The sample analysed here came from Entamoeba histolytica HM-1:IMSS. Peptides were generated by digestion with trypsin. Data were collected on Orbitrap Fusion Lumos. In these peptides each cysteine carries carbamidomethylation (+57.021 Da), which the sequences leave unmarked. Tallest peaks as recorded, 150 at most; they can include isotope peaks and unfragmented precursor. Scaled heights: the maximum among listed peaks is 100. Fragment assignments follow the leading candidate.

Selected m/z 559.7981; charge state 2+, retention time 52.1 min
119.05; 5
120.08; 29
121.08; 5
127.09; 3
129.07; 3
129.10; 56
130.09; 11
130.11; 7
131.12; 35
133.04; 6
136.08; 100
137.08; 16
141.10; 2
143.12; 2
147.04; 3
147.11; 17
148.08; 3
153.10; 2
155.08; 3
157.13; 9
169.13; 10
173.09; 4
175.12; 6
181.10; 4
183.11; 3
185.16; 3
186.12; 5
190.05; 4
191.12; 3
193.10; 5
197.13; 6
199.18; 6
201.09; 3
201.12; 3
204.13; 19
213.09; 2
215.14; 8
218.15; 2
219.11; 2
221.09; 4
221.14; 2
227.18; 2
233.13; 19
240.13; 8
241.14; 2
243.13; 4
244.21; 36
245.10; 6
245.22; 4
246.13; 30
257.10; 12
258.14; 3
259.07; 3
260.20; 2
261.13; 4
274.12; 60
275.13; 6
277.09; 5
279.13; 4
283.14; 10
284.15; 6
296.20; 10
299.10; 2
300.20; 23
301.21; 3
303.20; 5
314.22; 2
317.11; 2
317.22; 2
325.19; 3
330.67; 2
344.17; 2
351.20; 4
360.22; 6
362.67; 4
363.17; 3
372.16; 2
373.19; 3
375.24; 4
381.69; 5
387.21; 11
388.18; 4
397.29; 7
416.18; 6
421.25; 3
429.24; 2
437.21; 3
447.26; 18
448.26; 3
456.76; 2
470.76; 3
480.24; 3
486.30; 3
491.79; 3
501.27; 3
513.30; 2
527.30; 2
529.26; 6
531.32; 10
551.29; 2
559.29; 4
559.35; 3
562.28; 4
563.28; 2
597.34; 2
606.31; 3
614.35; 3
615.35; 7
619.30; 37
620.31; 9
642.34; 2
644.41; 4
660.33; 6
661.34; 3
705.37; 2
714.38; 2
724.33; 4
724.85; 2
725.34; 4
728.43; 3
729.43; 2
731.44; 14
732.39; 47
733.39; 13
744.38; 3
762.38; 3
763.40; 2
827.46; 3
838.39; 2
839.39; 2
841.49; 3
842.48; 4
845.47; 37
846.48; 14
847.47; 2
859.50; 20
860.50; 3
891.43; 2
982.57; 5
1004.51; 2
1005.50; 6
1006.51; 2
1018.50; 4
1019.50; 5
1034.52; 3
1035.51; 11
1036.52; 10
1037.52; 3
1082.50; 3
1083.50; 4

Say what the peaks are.
147.11 is y1; 204.13 is y2; 303.20 is y3; 360.22 is y4; 447.26 is y5; 562.28 is y6; 619.30 is y7; 732.39 is y8; 845.47 is y9; 1005.50 is y10; 274.12 is b2; 387.21 is b3; 129.10 is y1-H2O; 130.09 is y1-NH3; 186.12 is y2-H2O; 429.24 is y5-H2O; 714.38 is y8-H2O; 827.46 is y9-H2O; 246.13 is a2; 551.29 is p-NH3^2; 317.11 is GDSG internal; 133.04 is immonium C(cam); 130.11 is y1-H2O iso1; 275.13 is b2 iso1; 448.26 is y5 iso1; 563.28 is y6 iso1; 620.31 is y7 iso1; 733.39 is y8 iso1; 846.48 is y9 iso1; 1006.51 is y10 iso1

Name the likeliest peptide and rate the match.
LCIIGDSGVGK - 99%

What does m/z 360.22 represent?
The ion observed at m/z 360.22 is y4. It represents the last 4 residues (GVGK), charge 1+.

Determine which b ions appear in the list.
b2 and b3.